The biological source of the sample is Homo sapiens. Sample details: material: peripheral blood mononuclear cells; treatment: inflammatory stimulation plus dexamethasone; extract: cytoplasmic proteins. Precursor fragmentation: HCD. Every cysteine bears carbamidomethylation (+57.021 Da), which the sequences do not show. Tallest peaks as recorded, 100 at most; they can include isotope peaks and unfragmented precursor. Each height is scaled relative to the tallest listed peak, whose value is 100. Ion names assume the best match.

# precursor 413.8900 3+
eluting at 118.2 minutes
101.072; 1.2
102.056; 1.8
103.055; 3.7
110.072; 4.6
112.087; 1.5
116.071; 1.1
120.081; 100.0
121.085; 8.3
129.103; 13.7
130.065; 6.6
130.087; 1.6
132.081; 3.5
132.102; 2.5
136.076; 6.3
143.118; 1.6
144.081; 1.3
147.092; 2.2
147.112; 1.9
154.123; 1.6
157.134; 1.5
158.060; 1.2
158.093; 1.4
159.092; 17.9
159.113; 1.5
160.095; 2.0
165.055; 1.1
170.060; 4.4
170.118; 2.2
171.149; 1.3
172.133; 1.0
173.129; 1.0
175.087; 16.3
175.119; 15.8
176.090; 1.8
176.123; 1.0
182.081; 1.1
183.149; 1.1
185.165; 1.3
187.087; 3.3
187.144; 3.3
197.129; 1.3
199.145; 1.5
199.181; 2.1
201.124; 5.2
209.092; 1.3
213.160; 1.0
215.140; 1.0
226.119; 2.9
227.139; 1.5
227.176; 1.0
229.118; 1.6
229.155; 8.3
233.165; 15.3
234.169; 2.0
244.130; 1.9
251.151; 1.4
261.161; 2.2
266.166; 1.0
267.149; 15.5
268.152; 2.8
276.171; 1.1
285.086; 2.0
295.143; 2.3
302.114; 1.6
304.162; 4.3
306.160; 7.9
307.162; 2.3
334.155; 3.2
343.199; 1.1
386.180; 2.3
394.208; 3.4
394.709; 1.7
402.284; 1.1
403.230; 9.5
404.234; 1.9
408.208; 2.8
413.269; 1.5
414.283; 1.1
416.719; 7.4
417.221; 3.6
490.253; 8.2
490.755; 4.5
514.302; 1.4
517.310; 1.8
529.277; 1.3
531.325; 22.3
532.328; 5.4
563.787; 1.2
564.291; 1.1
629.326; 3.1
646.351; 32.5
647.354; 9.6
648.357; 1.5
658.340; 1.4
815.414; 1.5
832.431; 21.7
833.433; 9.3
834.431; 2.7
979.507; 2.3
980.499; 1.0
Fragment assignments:
mz,ion
175.12,y1 +R
304.16,y2 +E
403.23,y3 +V
531.33,y4 +K
266.17,y4^2+
646.35,y5 +D
832.43,y6 +W
416.72,y6^2+
979.51,y7 +F
490.25,y7^2+
563.79,y8^2+ +F
261.16,b2 +LF
158.09,y1-17
514.30,y4-17
629.33,y5-17
233.17,a2
201.12,internal VE-28
229.12,internal VE
244.13,internal DK
267.15,internal FF-28
295.14,internal FF
302.11,internal WD
306.16,internal FW-28
334.16,internal FW
343.20,internal DKV
529.28,internal WDKV
102.06,immonium E
112.09,immonium R-17
120.08,immonium F
159.09,immonium W
121.09,immonium F M+1
160.10,immonium W M+1
176.12,y1 M+1
234.17,a2 M+1
268.15,internal FF-28 M+1
307.16,internal FW-28 M+1
404.23,y3 M+1
417.22,y6^2+ M+1
490.76,y7^2+ M+1
532.33,y4 M+1
564.29,y8^2+ M+1
647.35,y5 M+1
648.36,y5 M+2
833.43,y6 M+1
834.43,y6 M+2
Matches:
  LFFWDKVER [0.99]
Mods: none
Elemental formula: C61H86N14O14
Precursor error: +2.7 ppm
Intensity explained: 72%
Backbone bonds with an ion: 8 of 8
Protein match: Bleomycin hydrolase (BLMH, Q13867)
Position in protein: 102-110
Measured neutral mass: 1238.648 Da